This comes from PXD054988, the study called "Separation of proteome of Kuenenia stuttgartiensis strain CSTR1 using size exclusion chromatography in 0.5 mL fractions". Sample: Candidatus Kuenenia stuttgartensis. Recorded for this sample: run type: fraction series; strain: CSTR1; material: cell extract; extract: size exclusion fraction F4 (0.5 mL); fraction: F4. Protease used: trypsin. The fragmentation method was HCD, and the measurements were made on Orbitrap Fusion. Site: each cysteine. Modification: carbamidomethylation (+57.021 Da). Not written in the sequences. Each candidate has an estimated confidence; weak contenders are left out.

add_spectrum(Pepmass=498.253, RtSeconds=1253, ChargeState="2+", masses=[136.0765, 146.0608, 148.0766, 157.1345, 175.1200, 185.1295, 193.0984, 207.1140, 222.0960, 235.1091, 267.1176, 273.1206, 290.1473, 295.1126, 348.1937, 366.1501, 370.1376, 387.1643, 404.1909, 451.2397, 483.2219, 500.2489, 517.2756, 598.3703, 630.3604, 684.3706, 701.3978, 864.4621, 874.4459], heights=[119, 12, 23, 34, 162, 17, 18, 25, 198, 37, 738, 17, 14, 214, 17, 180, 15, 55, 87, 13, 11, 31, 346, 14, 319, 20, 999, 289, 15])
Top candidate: MYAIINDR
Confidence: confident
Mods: none; Matched intensity: 92%
Fragment annotation: 136.0765 (immonium Y); 157.1345 (int(AI-CO)); 175.1200 (y1); 185.1295 (int(AI)); 207.1140 (int(YA-CO)); 235.1091 (int(YA)); 267.1176 (a2); 273.1206 (y2-NH3); 290.1473 (y2); 295.1126 (b2); 348.1937 (int(YAI)); 366.1501 (b3); 387.1643 (y3-NH3); 404.1909 (y3); 500.2489 (y4-NH3); 517.2756 (y4); 630.3604 (y5); 684.3706 (y6-NH3); 701.3978 (y6); 864.4621 (y7)